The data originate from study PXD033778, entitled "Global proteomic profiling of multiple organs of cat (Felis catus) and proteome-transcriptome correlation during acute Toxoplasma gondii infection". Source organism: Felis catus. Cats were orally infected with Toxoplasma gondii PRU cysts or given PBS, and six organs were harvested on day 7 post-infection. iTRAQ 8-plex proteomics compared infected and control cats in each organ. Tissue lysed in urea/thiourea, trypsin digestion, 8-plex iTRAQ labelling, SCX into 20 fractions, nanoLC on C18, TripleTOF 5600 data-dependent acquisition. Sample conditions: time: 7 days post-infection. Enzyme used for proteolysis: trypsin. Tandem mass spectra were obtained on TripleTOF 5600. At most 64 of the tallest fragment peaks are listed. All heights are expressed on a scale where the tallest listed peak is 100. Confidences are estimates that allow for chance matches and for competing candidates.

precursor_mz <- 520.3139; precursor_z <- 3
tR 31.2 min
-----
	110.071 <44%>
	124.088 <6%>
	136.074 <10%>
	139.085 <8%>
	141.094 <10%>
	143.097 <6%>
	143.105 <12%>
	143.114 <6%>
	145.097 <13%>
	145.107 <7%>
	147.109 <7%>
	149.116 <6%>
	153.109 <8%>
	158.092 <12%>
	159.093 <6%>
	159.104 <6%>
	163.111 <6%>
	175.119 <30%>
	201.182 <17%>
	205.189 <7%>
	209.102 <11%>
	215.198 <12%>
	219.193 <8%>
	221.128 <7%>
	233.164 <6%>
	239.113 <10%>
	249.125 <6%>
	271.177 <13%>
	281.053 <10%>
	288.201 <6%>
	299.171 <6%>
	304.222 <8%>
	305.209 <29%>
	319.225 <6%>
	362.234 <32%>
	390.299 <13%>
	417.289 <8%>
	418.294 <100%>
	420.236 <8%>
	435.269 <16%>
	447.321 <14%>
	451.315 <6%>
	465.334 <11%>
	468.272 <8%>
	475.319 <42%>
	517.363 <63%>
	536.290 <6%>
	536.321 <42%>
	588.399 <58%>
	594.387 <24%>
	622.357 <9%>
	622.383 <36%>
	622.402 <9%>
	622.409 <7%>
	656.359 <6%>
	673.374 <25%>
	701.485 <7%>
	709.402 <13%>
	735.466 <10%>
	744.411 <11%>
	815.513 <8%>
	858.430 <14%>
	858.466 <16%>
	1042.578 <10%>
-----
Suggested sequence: [iTRAQ8plex]-IVALNAHTFLR, 0.99
Modified residues: an iTRAQ 8-plex tag on the N-terminus
Formula: C65[13C]7H119N20[15N]O17
Theoretical neutral mass: 1557.9298 Da
Error: -6.4 ppm
Intensity explained: 51%
Backbone bonds with an ion: 10 of 10
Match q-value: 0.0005
Source protein: Fibrillarin (FBLL1, A0ABI8AII1)
Residues: 226-236
Protein's organism: Felis catus
Neutral mass: 1557.920 Da
Residues the ladder does not order: none
Fragment ions:
- immonium H, 110.07
- y1-NH3, 158.09
- y1, 175.12
- AH internal, 209.10
- HT internal, 239.11
- y2-NH3, 271.18
- y2, 288.20
- ALN internal, 299.17
- whole tag, 305.21
- a1, 390.30
- b1, 418.29
- y3, 435.27
- b2, 517.36
- y4, 536.32
- b3, 588.40
- y5, 673.37
- b4, 701.49
- y6, 744.41
- y9, 1042.58